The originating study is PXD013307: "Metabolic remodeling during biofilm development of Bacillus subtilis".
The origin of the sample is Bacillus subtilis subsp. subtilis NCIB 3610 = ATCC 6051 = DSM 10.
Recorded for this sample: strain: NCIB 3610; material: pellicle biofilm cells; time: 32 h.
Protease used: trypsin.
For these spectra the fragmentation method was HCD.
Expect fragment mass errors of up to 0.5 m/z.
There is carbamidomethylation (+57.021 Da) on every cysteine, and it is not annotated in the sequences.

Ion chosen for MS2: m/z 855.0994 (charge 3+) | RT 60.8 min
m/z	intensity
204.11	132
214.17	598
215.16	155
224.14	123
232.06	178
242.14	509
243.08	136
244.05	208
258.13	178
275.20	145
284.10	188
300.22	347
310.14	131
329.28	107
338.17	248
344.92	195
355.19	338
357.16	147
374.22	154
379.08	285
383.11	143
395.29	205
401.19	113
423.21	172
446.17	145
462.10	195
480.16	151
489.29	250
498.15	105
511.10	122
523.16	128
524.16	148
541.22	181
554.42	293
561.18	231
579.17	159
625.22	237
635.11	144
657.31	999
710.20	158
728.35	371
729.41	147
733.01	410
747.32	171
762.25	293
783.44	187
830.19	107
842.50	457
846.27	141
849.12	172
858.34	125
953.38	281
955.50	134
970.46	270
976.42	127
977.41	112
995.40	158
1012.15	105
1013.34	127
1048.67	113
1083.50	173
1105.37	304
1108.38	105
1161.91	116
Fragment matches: 423.21 (y3), 625.22 (y5), 762.25 (y6), 976.42 (y8), 1105.37 (y9), 733.01 (y12(2+)), 783.44 (y13(2+)), 955.50 (y16(2+)), 1012.15 (y17(2+)), 242.14 (b2), 355.19 (b3), 541.22 (b5), 858.34 (y7-NH3), 338.17 (b3-NH3), 524.16 (b5-NH3), 214.17 (a2), 970.46 (a9 or b17(2+)), 849.12 (parent-H2O(3+))
Peptide candidates:
#1 QLIGEITDQTPVYETIHAMFEK [confident]
Molecular formula: C115H179N27O37S; Mass error: +3.4 ppm; Explained intensity: 34%; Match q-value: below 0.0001; From protein: Plipastatin synthase subunit D (ppsD, P94459); Protein's organism: Bacillus subtilis